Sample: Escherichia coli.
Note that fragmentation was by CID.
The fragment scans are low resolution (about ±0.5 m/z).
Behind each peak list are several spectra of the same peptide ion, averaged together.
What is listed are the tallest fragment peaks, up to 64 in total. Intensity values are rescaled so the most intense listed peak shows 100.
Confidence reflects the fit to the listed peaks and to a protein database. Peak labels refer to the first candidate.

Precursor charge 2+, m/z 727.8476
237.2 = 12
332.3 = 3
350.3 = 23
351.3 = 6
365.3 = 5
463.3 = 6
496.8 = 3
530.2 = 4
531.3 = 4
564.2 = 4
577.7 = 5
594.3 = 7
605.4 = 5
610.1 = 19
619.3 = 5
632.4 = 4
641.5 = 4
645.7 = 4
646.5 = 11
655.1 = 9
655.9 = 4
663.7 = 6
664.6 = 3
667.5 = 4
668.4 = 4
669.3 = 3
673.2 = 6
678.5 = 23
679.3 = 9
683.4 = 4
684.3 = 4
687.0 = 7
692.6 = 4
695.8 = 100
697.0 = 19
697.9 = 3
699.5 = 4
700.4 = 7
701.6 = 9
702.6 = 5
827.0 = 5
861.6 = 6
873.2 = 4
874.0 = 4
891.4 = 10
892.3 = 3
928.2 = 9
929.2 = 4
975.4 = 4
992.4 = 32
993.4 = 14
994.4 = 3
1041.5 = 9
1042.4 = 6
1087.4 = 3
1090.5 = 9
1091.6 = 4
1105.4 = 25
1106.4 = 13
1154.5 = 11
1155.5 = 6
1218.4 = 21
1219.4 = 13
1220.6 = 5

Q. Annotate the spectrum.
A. y3 +M[Oxidation]AK 365.3; y5 +ND 594.3; y7 +C[Carbamidomethyl]H 891.4; y8 +T 992.4; y8 2+ 496.8; y9 +I 1105.4; y11 2+ +HL 678.5; b2 +VH 237.2; b3 +L 350.3; b4 +I 463.3; b9 1090.5; b11 2+ +M[Oxidation]A 655.1; y9-H2O 1087.4; b3-H2O 332.3; b3 isotope 351.3; y7 isotope 892.3; y8 isotope 993.4; b9 isotope 1091.6; y9 isotope 1106.4

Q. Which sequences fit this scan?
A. VHLITC[Carbamidomethyl]HNDM[Oxidation]AK - very strong

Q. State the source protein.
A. Cell division protein FtsA (ftsA, P0ABH0), residues 158 to 169.

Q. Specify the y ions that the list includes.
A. y3, y5, y7, y8, y9 and y11.

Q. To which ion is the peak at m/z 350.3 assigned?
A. Assignment for m/z 350.3: b3, i.e. the first 3 residues (VHL), charge 1+.

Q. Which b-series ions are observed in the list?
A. b2, b3, b4, b9 and b11.